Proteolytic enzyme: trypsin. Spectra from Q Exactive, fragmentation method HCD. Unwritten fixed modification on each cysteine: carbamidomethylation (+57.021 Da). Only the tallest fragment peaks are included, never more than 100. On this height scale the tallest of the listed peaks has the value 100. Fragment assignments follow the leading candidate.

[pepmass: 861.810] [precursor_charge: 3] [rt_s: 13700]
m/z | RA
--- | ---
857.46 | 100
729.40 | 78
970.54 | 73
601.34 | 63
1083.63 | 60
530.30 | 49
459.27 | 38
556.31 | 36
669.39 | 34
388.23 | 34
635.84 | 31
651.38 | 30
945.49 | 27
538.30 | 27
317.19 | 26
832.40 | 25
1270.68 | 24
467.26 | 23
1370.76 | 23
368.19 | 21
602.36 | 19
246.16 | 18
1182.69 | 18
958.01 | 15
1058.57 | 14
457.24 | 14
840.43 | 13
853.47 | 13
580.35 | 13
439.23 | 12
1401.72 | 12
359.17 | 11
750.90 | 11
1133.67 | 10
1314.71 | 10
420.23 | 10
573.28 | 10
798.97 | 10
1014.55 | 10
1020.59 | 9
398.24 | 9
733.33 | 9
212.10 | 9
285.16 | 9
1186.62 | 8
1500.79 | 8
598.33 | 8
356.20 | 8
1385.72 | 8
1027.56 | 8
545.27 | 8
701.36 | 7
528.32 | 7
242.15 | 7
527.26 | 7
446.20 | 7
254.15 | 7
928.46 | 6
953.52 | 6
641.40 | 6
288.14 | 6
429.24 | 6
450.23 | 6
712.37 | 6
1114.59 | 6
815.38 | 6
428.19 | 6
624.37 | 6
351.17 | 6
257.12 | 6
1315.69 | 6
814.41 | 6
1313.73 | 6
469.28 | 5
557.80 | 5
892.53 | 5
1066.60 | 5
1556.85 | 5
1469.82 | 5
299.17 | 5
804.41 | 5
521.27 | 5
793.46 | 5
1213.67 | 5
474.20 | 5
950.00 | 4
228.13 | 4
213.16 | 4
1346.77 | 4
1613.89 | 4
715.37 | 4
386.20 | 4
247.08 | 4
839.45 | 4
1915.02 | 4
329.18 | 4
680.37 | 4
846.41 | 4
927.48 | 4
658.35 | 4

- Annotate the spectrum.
  y9	857.46
y8	729.40
y10	970.54
y7	601.34
y11	1083.63
y6	530.30
y5	459.27
b7	556.31
b8	669.39
y4	388.23
b8-H2O	651.38
b7-H2O	538.30
y3	317.19
b14	1270.68
y14	1370.76
b5-H2O	368.19
y2	246.16
y12	1182.69
y19(2+)	958.01
b6	457.24
y9-NH3	840.43
b6-H2O	439.23
b15	1401.72
internal PNF	359.17
y20(2+)	1014.55
internal PN	212.10
internal GGAV	285.16
b16	1500.79
b11	1027.56
internal PNFSV	545.27
a7	528.32
internal LQ	242.15
internal PNFS	446.20
b3-H2O	254.15
y10-NH3	953.52
a8	641.40
internal VGM	288.14
y8-NH3	712.37
b12	1114.59
internal QQ	257.12
y13	1313.73
y11-NH3	1066.60
y16	1556.85
y15	1469.82
internal IGGA	299.17
internal IGG	228.13
internal VI	213.16
b5	386.20
y19	1915.02
b4	329.18

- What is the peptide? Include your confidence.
  1. ASIGGAVIPNFSVGMVLLQQAAAAAAR | 99%